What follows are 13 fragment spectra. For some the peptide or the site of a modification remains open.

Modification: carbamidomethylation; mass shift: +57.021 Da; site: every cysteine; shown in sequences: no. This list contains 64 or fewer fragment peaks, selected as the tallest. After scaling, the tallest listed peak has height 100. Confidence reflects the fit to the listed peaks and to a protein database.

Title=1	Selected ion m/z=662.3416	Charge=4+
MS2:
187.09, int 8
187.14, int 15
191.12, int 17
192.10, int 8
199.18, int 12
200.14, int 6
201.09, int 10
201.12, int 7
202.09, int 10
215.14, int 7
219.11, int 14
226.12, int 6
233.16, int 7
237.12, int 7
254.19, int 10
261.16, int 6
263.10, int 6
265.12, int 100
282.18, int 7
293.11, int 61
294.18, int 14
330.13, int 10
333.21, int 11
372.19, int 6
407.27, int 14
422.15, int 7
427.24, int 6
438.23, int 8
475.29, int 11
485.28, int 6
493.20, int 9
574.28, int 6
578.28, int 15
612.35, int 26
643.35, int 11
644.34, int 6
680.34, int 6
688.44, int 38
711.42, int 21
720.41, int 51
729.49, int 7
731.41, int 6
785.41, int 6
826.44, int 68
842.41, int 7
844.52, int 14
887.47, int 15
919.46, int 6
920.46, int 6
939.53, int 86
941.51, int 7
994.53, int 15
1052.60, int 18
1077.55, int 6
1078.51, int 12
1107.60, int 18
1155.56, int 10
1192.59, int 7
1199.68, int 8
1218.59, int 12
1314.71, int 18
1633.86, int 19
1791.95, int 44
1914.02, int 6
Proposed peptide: YEEALQDKQQVDFLLDVHNTIK 99%
Organism: Flavobacterium johnsoniae
Interpreted peaks: int(TI-CO) (187.14) | int(EA) (201.09) | int(TI) (215.14) | int(FL-CO) (233.16) | int(FL) (261.16) | int(DF) (263.10) | a2 (265.12) | b2 (293.11) | int(EEA) (330.13) | int(QDK) (372.19) | b3 (422.15) | y4 (475.29) | b4 (493.20) | y5 (612.35) | y6 (711.42) | y20+++ (785.41) | y7 (826.44) | y8 (939.53) | y9 (1052.60) | y10 (1199.68) | y11 (1314.71)

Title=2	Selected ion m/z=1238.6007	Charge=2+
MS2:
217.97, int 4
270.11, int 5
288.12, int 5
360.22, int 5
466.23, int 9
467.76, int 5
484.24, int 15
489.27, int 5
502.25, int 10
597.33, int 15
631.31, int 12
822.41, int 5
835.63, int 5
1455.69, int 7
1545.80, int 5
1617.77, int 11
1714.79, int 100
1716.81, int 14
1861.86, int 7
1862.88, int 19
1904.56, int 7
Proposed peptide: GTEITLFPSSAYYEEWLEVNK 90%
Organism: Flavobacterium johnsoniae
Interpreted peaks: b3-H2O (270.11) | b3 (288.12) | y3 (360.22) | b5-H2O (484.24) | y4 (489.27) | b5 (502.25) | b6-H2O (597.33) | y13 (1617.77) | y14 (1714.79) | y15 (1861.86)

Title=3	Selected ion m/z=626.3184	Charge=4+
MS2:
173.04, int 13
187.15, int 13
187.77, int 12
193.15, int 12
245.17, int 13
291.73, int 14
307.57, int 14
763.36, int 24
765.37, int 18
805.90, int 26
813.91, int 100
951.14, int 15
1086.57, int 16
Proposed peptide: EKYENVIPTINDYYRETNLK 60%; or none of these 40%
Interpreted peaks: b6 (763.36) | y12++ (765.37) | y13++ (813.91) | y8 (1086.57)

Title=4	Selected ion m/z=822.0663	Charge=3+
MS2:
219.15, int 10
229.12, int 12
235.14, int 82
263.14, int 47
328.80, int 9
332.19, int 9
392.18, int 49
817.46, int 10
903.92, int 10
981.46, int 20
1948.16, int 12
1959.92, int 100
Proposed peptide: YVEIPGFTYSFLEHTNYAGQK 60%; or none of these 40%
Interpreted peaks: int(VE) (229.12) | a2 (235.14) | b2 (263.14) | y3 (332.19) | b3 (392.18) | y17 (1959.92)

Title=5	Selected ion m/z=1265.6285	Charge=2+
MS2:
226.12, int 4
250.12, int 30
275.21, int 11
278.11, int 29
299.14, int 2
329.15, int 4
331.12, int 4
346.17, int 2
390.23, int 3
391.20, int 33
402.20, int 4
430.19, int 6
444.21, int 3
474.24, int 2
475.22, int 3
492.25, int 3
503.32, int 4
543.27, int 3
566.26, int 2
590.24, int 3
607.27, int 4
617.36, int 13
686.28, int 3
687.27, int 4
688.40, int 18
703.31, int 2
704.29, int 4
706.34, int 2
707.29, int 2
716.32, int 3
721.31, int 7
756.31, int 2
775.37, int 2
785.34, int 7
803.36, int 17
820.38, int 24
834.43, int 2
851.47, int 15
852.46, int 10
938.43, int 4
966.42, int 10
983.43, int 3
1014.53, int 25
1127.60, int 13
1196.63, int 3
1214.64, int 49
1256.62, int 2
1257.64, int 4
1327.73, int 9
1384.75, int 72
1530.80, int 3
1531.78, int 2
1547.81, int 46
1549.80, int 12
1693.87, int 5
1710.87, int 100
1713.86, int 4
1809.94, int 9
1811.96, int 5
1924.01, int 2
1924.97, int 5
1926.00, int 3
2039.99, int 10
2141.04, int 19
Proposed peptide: NYLTDNVYYGISLYYANLDKK 99%
Organism: Flavobacterium johnsoniae
Interpreted peaks: a2 (250.12) | y2 (275.21) | b2 (278.11) | int(DNV) (329.15) | int(TDN) (331.12) | y3 (390.23) | b3 (391.20) | int(TDNV) (430.19) | int(LTDN) (444.21) | b4-H2O (474.24) | b4-NH3 (475.22) | b4 (492.25) | y4 (503.32) | b5-NH3 (590.24) | b5 (607.27) | y5 (617.36) | y6 (688.40) | b6-H2O (703.31) | b6-NH3 (704.29) | b6 (721.31) | b7-NH3 (803.36) | b7 (820.38) | y7-NH3 (834.43) | y7 (851.47) | b8-NH3 (966.42) | y8 (1014.53) | y9 (1127.60) | y10-H2O (1196.63) | y10 (1214.64) | parent-H2O++ (1256.62) | y11 (1327.73) | y12 (1384.75) | y13-NH3 (1530.80) | y13 (1547.81) | y14-NH3 (1693.87) | y14 (1710.87) | y15 (1809.94) | y16 (1924.01) | b18 (2141.04)

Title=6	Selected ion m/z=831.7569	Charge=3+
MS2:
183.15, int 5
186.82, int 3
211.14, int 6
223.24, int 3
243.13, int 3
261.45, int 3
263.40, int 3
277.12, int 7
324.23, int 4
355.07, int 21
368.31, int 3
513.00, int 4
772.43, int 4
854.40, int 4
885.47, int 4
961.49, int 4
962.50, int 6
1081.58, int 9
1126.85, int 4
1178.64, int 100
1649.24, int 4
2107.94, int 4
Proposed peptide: GTEQIFYFEVTPPVNPEEVVAK 60%; or none of these 40%
Interpreted peaks: int(FE) (277.12) | y8 (885.47) | y10 (1081.58) | y11 (1178.64)

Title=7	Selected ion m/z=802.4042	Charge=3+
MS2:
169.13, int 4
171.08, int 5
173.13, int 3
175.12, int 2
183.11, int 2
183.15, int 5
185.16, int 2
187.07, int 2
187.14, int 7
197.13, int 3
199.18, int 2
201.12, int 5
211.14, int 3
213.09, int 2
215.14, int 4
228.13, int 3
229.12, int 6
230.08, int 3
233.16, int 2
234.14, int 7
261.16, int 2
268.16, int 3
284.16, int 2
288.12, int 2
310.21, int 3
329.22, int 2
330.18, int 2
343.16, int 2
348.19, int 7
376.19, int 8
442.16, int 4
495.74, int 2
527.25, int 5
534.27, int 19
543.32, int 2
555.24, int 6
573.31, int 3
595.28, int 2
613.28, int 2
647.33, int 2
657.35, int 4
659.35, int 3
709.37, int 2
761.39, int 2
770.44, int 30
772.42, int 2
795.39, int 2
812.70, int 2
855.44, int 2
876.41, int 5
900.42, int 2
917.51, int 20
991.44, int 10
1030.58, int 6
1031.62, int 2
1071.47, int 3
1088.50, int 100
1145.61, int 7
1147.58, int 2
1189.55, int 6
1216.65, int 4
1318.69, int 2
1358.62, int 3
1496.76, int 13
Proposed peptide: KVTVDGGIFLDATPDDNIWNSK 99%
Organism: Flavobacterium johnsoniae
Interpreted peaks: int(VT-CO) (173.13) | int(VT-H2O) (183.11) | int(DA) (187.07) | int(VT) (201.12) | b2-NH3 (211.14) | int(PD) (213.09) | int(NI) (228.13) | int(LD) (229.12) | int(DN) (230.08) | int(IF-CO) (233.16) | y2 (234.14) | int(IF) (261.16) | int(DAT) (288.12) | b3 (329.22) | y3-H2O (330.18) | int(DNI) (343.16) | y3 (348.19) | int(FLD) (376.19) | int(PDDN) (442.16) | y4 (534.27) | b5 (543.32) | int(PDDNI) (555.24) | b11++ (573.31) | y10++ (595.28) | b7 (657.35) | b13++ (659.35) | y6 (761.39) | b8 (770.44) | y7 (876.41) | b9 (917.51) | y8 (991.44) | b10 (1030.58) | y9-NH3 (1071.47) | y9 (1088.50) | b11 (1145.61) | y10 (1189.55) | b12 (1216.65)

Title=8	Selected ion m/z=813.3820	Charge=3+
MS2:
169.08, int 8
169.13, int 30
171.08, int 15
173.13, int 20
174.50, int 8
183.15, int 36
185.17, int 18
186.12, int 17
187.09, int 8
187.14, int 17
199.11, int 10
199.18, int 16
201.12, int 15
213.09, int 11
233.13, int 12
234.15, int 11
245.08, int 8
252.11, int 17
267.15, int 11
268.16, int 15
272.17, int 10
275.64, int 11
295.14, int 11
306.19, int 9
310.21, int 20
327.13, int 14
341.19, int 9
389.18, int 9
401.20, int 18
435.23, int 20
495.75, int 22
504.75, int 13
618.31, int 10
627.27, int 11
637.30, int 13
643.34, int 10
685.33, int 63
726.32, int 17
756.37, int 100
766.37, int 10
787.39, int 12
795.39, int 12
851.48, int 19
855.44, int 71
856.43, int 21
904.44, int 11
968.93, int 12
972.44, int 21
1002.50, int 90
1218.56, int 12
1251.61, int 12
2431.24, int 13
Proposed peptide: ESGREGQIDESTFFVAYSYPR 90%
Organism: Flavobacterium johnsoniae
Interpreted peaks: y2 (272.17) | y3 (435.23) | y5 (685.33) | b7-H2O (726.32) | y6 (756.37) | y7 (855.44) | b9 (972.44) | y8 (1002.50)

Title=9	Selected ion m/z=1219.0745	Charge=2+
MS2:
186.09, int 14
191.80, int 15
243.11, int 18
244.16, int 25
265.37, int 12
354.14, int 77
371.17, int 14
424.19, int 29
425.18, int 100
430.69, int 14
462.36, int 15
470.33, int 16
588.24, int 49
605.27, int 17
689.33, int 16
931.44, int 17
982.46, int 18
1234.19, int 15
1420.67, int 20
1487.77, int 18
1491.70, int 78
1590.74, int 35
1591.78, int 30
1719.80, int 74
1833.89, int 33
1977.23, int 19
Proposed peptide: QNQAYIEVAQYFFEQGNYPK 90%
Interpreted peaks: int(QG) (186.09) | b2 (243.11) | y2 (244.16) | b3-NH3 (354.14) | b3 (371.17) | b4-H2O (424.19) | b4-NH3 (425.18) | b5-NH3 (588.24) | b5 (605.27) | y6-NH3 (689.33) | y8 (982.46) | y11 (1420.67) | y12 (1491.70) | y13 (1590.74) | y14 (1719.80)

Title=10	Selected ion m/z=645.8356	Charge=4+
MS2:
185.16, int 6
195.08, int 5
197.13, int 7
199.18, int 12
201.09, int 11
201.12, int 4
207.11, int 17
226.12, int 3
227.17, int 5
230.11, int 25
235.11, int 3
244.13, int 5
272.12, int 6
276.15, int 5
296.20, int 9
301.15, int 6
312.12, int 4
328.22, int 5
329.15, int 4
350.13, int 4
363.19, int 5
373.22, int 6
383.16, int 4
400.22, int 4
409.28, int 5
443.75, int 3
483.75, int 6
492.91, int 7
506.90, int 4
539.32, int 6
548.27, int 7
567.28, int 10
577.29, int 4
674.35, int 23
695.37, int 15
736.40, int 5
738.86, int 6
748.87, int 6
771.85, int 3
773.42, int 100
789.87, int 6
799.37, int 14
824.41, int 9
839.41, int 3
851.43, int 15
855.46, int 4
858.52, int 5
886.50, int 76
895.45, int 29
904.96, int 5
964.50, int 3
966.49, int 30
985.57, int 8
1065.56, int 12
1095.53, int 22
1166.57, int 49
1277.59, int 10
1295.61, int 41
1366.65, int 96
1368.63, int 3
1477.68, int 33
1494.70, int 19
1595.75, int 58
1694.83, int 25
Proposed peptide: SFDKPVVIVTQAEAEAAEKGFSEK 99%
Interpreted peaks: int(PV) (197.13) | int(AE) (201.09) | int(VT) (201.12) | a2 (207.11) | int(TQ) (230.11) | b2 (235.11) | int(DK) (244.13) | int(AEA) (272.12) | y2 (276.15) | int(PVV) (296.20) | int(TQA) (301.15) | b3 (350.13) | y3 (363.19) | int(PVVI) (409.28) | b8++ (443.75) | y9++ (483.75) | y10++ (548.27) | y5 (567.28) | b6 (674.35) | y6 (695.37) | y14-H2O++ (738.86) | b7 (773.42) | y15-NH3++ (789.87) | y7 (824.41) | y16-NH3++ (839.41) | b8 (886.50) | y8 (895.45) | y9 (966.49) | b9 (985.57) | y10 (1095.53) | y11 (1166.57) | y12-H2O (1277.59) | y12 (1295.61) | y13 (1366.65) | y14-NH3 (1477.68) | y14 (1494.70) | y15 (1595.75) | y16 (1694.83)

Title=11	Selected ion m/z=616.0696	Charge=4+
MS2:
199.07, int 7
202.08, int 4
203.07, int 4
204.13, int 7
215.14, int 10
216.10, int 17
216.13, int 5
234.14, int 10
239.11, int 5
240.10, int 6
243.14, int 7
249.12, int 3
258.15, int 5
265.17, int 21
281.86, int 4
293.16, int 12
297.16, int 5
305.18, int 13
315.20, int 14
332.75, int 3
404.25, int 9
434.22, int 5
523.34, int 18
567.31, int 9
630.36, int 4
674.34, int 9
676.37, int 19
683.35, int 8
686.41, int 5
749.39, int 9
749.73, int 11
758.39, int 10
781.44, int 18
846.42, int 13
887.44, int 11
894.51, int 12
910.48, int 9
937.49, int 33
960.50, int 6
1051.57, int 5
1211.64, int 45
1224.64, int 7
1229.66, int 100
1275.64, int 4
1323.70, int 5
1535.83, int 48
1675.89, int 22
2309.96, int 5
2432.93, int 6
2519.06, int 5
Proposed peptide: TNSDQQITHIVGEKETLYGLSK 90%
Organism: Flavobacterium johnsoniae
Interpreted peaks: b2-NH3 (199.07) | b2 (216.10) | y2-H2O (216.13) | y2 (234.14) | y4 (404.25) | y5 (567.31) | y20+++ (749.39) | y7 (781.44) | y16++ (894.51) | y8 (910.48) | y11 (1224.64) | y12 (1323.70)

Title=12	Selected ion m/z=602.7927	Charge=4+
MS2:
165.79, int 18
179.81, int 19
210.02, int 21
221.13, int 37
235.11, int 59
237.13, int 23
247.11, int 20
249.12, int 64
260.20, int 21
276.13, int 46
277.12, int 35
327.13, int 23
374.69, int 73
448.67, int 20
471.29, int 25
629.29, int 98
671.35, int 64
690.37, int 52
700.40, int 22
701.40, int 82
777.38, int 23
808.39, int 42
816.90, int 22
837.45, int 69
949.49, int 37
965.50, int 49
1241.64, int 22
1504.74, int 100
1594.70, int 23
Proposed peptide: SSKPDNFQYTFQQFAENTKK 90%
Interpreted peaks: b5-H2O++ (249.12) | int(FQ) (276.13) | int(PDN) (327.13) | b6 (629.29) | y11++ (671.35) | y13-NH3++ (808.39) | y13++ (816.90) | y7 (837.45) | y8 (965.50) | y12 (1504.74)

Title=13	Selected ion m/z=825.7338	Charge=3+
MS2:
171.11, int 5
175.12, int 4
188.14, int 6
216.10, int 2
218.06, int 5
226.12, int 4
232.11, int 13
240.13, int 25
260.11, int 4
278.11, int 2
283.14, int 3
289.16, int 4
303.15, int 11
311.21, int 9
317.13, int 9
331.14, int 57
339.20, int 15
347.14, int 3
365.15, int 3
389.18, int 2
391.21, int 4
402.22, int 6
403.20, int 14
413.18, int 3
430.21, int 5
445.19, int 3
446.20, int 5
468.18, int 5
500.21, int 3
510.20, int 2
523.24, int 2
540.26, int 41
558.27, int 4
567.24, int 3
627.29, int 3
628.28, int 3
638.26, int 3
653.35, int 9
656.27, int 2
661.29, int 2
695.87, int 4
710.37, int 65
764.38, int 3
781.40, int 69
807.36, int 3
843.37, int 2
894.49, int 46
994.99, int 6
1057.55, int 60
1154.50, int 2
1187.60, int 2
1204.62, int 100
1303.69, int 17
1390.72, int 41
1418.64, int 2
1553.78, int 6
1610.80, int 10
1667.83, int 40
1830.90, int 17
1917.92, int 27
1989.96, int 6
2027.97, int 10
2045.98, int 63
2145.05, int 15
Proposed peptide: LGCVGASYGGYSVFYLAGIHNNR 99%
Organism: Flavobacterium johnsoniae
Interpreted peaks: b2 (171.11) | y1 (175.12) | int(GAS) (216.10) | int(GC) (218.06) | int(CV-CO) (232.11) | int(CV) (260.11) | int(YGG) (278.11) | y2 (289.16) | a3 (303.15) | int(GCV) (317.13) | b3 (331.14) | int(SYGG) (365.15) | y7++ (391.21) | a4 (402.22) | y3 (403.20) | b4 (430.21) | y4-NH3 (523.24) | y4 (540.26) | b6 (558.27) | b7-H2O (627.29) | y5 (653.35) | y12++ (695.87) | y6 (710.37) | y7-NH3 (764.38) | y7 (781.40) | y8 (894.49) | y18++ (994.99) | y9 (1057.55) | b12-H2O (1154.50) | y10-NH3 (1187.60) | y10 (1204.62) | y11 (1303.69) | y12 (1390.72) | b14 (1418.64) | y13 (1553.78) | y14 (1610.80) | y15 (1667.83) | y16 (1830.90) | y17 (1917.92) | y19-H2O (2027.97) | y19 (2045.98) | y20 (2145.05)

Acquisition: The material is from Flavobacterium johnsoniae. Cells cross-linked with DSSO, lysed in DDM, anti-GFP agarose pull-down, short SDS-PAGE stacking, in-gel trypsin digest; nanoLC C18 50 cm, Q Exactive Plus, data-dependent top-10 HCD, label-free quantification. The sample was digested using trypsin. Recorded on Q Exactive Plus. Fragment m/z values are singly charged equivalents where a charge could be assigned, and as recorded otherwise.